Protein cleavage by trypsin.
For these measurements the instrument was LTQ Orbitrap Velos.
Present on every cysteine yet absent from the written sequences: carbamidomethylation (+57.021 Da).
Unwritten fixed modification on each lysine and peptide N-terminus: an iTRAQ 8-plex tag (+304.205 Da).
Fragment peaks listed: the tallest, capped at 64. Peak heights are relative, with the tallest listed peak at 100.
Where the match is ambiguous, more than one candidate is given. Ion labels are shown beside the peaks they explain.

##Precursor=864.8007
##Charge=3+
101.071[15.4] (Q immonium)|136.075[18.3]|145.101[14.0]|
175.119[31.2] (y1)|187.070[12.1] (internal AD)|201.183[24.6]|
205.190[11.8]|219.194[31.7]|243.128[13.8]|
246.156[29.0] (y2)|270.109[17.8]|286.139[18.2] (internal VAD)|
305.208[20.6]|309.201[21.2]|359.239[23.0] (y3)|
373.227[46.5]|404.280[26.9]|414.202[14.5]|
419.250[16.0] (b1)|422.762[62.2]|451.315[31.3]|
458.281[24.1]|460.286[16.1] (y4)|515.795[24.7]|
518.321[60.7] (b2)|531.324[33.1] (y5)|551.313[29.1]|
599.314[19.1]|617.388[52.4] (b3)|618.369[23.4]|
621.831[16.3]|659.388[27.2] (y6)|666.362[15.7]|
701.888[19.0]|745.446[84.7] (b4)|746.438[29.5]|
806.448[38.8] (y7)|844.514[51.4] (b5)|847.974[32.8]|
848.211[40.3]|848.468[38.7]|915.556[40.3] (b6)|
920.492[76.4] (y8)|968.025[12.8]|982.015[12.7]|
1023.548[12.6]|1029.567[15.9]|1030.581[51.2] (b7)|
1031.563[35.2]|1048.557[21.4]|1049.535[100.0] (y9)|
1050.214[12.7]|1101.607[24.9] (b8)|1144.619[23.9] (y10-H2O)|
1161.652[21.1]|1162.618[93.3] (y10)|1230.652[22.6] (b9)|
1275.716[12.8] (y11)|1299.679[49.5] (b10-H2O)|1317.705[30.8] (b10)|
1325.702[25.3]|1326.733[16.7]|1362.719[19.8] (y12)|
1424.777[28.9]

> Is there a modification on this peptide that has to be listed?
Yes, namely deamidation on Q13.

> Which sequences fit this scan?
NVVQVADAESILQ[Deamidated]NFQATLAR
Probability correct: 0.95

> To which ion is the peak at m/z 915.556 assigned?
Peak at m/z 915.556, assigned b6: the first 6 residues (NVVQVA), charge 1+.

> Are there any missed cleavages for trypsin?
No missed cleavages.